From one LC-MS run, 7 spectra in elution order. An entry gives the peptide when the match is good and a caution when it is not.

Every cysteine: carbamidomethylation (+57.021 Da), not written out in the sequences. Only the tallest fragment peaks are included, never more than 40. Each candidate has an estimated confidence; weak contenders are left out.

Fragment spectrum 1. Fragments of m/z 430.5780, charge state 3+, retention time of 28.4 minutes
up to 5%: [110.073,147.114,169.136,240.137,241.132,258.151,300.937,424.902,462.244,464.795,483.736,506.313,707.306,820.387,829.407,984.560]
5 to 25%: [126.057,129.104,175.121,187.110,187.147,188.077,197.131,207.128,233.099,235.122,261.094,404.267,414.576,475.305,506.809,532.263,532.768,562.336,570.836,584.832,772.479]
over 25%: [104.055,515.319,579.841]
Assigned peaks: 104.055 is M immonium; 175.121 is y1; 233.099 is a2; 261.094 is b2; 404.267 is y3; 424.902 is p-17^3+; 464.795 is y8^2+; 475.305 is y4; 506.313 is y9-18^2+; 506.809 is y9-17^2+; 515.319 is y9^2+; 562.336 is y5; 570.836 is y10-18^2+; 579.841 is y10^2+; 772.479 is y7
Candidate peptides: {"METRPLSATKR": 0.99}
Modifications: none | Molecular formula: C53H96N18O17S | Measured neutral mass: 1288.712 Da

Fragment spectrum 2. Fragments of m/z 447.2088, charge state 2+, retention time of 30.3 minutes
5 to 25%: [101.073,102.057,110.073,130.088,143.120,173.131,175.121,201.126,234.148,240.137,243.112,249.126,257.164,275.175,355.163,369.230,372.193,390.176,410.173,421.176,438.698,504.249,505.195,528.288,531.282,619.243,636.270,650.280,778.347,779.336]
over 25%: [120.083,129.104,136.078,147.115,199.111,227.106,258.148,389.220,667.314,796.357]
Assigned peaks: 101.073 is Q immonium; 102.057 is E immonium; 129.104 is y1-18; 130.088 is y1-17; 136.078 is Y immonium; 147.115 is y1; 199.111 is a2; 227.106 is b2; 243.112 is NQ internal; 257.164 is y2-18; 258.148 is y2-17; 275.175 is y2; 372.193 is y3-17; 389.220 is y3; 390.176 is b3; 438.698 is p-17^2+; 504.249 is y4; 505.195 is b4; 619.243 is b5; 667.314 is y5; 778.347 is y6-18; 779.336 is y6-17; 796.357 is y6
Candidate peptides: {"PEYDNQK": 0.99}
Modifications: none | Molecular formula: C38H56N10O15 | Measured neutral mass: 892.403 Da

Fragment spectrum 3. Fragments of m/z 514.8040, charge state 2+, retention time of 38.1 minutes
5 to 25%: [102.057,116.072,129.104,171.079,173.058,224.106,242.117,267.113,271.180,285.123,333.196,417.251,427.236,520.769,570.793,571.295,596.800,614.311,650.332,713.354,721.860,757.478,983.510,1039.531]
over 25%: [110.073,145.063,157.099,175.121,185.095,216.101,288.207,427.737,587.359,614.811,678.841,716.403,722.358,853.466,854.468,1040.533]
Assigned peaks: none
Candidate peptides: no confident match
Measured neutral mass: 1027.593 Da

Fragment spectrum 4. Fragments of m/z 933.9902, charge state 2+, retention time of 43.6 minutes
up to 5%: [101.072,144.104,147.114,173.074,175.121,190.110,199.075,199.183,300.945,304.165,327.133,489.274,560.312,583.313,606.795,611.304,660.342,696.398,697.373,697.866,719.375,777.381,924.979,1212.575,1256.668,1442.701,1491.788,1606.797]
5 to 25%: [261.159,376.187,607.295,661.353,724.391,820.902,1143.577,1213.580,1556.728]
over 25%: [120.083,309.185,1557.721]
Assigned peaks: 147.114 is y1; 199.183 is a2; 261.159 is y3; 376.187 is y4; 489.274 is y5; 560.312 is y6; 583.313 is a5; 611.304 is b5; 661.353 is y7; 696.398 is a6; 697.373 is y15^2+; 724.391 is b6; 777.381 is y16^2+; 820.902 is y17^2+; 924.979 is p-18^2+; 1143.577 is y13; 1256.668 is y14; 1491.788 is b15; 1606.797 is b16
Candidate peptides: {"LISCHLGN[Ammonia-loss]GASITAIDGGK": 0.70}
Measured neutral mass: 1865.966 Da

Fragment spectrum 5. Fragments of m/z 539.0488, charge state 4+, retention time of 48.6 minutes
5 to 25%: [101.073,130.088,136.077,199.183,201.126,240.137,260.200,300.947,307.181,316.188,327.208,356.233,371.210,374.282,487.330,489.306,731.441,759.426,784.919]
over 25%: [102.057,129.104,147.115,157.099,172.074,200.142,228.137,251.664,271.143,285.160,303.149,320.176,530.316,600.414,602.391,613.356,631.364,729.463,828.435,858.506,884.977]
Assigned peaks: 102.057 is E immonium; 129.104 is a2; 130.088 is y1-17; 136.077 is Y immonium; 147.115 is y1; 157.099 is b2; 271.143 is b3; 285.160 is GNI internal; 374.282 is y3; 489.306 is y4; 602.391 is y5; 731.441 is y6; 784.919 is y13^2+; 828.435 is y14^2+; 884.977 is y15^2+
Candidate peptides: {"VGNILSADRFYNAELDKVK at M+1": 0.99}
Modifications: none | Molecular formula: C96H154N26O30 | Protein: Purine nucleoside phosphorylase DeoD-type (deoD, A0AAW8RFZ7) | Measured neutral mass: 2152.166 Da (M+1 peak)

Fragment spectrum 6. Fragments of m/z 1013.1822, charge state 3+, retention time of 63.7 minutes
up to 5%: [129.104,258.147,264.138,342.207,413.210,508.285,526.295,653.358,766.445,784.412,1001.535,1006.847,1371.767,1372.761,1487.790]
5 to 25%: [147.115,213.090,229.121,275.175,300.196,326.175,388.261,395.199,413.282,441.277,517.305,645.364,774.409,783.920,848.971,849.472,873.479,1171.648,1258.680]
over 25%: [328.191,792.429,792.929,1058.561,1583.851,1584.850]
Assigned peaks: 147.115 is y1; 508.285 is y4-18; 526.295 is y4; 1006.847 is p-18^3+
Candidate peptides: {"LTGNKVHVTDYTNASRTM[Oxidation]MFNIHELK at M+1": 0.20, "QYSFELLMEQSDKVASYLN[Deamidated]QQTALTK at M+1": 0.10}
Measured neutral mass: 3036.525 Da (M+1 peak)

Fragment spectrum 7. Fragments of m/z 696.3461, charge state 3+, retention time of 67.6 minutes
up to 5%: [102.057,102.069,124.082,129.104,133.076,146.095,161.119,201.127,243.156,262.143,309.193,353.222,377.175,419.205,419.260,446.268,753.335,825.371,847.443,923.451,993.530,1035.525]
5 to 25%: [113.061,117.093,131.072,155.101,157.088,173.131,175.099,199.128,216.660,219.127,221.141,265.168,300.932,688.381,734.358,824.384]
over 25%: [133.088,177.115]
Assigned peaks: 102.057 is E immonium; 129.104 is y1-18; 173.131 is a2; 201.127 is b2; 262.143 is y2; 446.268 is y4; 734.358 is y6; 753.335 is b7; 824.384 is b8; 847.443 is y7; 923.451 is b9; 1035.525 is y9
Candidate peptides: {"SIATNLEAVESTLCQAIDK plus an aluminium ion in place of three protons (+23.958 Da), site not determined": 0.40}
Measured neutral mass: 2086.016 Da

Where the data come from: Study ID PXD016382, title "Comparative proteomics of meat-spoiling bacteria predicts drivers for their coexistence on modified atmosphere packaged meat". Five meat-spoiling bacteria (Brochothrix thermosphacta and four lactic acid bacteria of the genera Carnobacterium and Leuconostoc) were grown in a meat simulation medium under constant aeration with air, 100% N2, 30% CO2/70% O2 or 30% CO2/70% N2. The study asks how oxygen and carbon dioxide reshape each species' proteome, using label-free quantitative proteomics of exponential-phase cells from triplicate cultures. Experimental condition: material: bacterial cells; medium: meat simulation medium; time: exponential growth phase. Digestion of the proteins employed trypsin. For these measurements the instrument was Q Exactive HF-X and fragmentation was done by HCD.